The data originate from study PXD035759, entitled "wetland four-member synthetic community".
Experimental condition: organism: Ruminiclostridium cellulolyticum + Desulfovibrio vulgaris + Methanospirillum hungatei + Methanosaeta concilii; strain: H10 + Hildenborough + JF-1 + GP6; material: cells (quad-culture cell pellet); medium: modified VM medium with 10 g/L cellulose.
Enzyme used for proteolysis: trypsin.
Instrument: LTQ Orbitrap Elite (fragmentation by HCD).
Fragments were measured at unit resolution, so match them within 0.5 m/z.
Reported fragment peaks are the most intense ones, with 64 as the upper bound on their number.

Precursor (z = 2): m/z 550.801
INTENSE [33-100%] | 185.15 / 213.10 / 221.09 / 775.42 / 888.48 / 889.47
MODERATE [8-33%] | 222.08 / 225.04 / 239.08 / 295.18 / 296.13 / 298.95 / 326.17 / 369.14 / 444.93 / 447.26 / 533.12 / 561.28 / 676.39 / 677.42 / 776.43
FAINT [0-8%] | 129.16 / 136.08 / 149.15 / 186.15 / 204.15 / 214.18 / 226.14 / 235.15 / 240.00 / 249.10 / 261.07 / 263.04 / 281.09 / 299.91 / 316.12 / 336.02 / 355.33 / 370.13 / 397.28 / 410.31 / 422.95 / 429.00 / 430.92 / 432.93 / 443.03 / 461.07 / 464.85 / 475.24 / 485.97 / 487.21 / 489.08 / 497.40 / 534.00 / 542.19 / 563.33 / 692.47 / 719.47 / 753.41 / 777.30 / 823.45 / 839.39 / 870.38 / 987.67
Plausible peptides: {"IVIVDNGGEGK": "99%"}
Elemental formula: C47H81N13O17
Calculated mass: 1099.5873 Da
Matched intensity: 58%
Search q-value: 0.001
Source protein: Band 7 protein (Ccel_1382, B8I1D8)
Protein positions: 416-426
What each peak is:
888.48  y(9)
185.15  a(2)
213.10  b(2)
775.42  y(8)
889.47  y(9) 13C
676.39  y(7)
776.43  y(8) 13C
561.28  y(6)
677.42  y(7) 13C
326.17  b(3)
447.26  y(5)
444.93  y(9)++
397.28  a(4)
987.67  y(10)
870.38  y(9)-H2O
204.15  y(2)
316.12  y(3)-NH3
129.16  y(1)-H2O